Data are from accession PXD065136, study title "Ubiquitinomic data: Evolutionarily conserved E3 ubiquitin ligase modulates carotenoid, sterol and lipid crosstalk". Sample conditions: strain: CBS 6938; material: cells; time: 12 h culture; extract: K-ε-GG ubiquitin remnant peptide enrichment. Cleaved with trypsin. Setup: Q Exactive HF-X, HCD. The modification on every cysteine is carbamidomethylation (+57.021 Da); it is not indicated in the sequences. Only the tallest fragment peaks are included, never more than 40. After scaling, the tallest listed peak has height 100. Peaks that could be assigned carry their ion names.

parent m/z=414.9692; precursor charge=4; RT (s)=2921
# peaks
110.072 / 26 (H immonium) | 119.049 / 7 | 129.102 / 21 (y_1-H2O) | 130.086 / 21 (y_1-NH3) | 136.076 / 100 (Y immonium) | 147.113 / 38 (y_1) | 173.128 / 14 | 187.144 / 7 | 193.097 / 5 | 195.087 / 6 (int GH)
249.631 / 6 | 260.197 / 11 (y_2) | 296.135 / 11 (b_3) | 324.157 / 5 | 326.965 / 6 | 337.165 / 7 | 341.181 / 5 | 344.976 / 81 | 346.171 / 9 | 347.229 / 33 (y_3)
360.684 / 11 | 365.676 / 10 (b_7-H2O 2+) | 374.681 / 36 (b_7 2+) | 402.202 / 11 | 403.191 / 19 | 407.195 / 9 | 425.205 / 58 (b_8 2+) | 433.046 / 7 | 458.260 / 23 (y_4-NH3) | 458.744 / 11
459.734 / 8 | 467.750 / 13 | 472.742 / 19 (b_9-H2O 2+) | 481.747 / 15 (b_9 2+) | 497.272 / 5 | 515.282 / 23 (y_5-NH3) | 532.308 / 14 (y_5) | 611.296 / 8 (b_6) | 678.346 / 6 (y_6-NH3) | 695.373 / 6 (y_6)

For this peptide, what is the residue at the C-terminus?
K, that is, lysine.

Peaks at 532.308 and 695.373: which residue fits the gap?
gap=163.065; residue=tyrosine (Y); residue mass=163.063

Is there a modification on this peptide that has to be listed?
Nope.

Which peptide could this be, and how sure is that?
TGHAMLHTLYGQSLK
Confidence: 0.99

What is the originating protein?
Succinate dehydrogenase [ubiquinone] flavoprotein subunit, mitochondrial (A0A0F7SV99), residues 186 to 200.